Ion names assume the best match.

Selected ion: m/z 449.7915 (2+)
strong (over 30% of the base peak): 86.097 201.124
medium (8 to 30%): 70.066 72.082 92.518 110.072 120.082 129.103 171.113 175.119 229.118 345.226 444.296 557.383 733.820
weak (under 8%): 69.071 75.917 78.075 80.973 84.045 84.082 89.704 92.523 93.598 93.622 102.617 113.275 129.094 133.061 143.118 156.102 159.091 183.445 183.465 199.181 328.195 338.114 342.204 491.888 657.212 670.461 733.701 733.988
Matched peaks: {"y1+ +R": 175.119, "y3+ +GL": 345.226, "y4+ +V": 444.296, "y5+ +L": 557.383, "y6+ +I": 670.461, "b2+ +DI": 229.118, "b3+ +I": 342.204, "y3-NH3+": 328.195, "a2+": 201.124, "int(GL-CO)": 143.118, "int(GL)": 171.113, "imm(V)": 72.082, "imm(L/I)": 86.097}
Shortlist:
#1 DIILVGLR [0.98]
Monoisotopic mass: 897.5648 Da
Precursor error: +4.1 ppm
Explained intensity: 61%
Backbone bonds with an ion: 5 of 7
Specificity: one end was not made by the enzyme
Residues the ladder does not order: D1-I2, G6-L7

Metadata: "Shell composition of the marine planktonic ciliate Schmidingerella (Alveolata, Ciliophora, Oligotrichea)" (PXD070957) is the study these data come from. The study identifies the proteins that make up the shell of the tintinnid ciliate Schmidingerella. Shells from a monoclonal culture were digested with different proteases, and the peptides were sequenced de novo by tandem MS and matched to a single-cell transcriptome-derived reference proteome. Digest samples differ only in the protease used, with no biological replication. Recorded for this sample: organism: Schmidingerella; strain: SPMC 176; material: shells; medium: artificial seawater with f/2 medium, fed Heterocapsa triquetra and Isochrysis galbana; extract: proteinase K then trypsin digest. The proteins had been digested by trypsin. Peptides were fragmented with HCD and the spectra were recorded on Q Exactive.